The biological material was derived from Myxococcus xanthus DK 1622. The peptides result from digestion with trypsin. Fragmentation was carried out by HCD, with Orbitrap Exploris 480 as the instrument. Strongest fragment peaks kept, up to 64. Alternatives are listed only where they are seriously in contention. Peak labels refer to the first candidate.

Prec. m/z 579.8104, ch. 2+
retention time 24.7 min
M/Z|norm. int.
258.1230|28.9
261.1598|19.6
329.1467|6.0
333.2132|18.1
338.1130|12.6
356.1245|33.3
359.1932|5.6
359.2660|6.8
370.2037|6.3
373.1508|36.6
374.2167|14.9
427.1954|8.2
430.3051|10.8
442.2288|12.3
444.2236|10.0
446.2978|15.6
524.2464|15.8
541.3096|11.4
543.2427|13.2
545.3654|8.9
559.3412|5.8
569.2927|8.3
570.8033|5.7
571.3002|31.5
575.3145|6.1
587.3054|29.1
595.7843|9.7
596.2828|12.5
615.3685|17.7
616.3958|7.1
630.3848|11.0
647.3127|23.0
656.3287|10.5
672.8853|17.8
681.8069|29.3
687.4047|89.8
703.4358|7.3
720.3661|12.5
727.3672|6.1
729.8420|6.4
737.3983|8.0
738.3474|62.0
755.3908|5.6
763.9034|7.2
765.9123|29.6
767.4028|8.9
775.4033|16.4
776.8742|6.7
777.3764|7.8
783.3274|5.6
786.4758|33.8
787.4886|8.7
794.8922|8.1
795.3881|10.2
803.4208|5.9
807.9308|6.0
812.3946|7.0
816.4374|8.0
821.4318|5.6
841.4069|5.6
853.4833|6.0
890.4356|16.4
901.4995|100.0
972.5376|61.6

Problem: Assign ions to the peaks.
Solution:
359.2660  y3 +LVK
430.3051  y4 +A
559.3412  y5 +E
630.3848  y6 +A
687.4047  y7 +G
786.4758  y8 +V
901.4995  y9 +D
972.5376  y10 +A
258.1230  b2 +WA
373.1508  b3 +D
570.8033  precursor-18^2
571.3002  precursor-17^2
329.1467  internal GAEA

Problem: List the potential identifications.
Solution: WADVGAEALVK
Certainty: 0.99
Likely interfering peptide: FLLGDNWDKGTDAQR (3+), giving b2 261.1598, y3 374.2167, y6 647.3127, y7 775.4033, y8 890.4356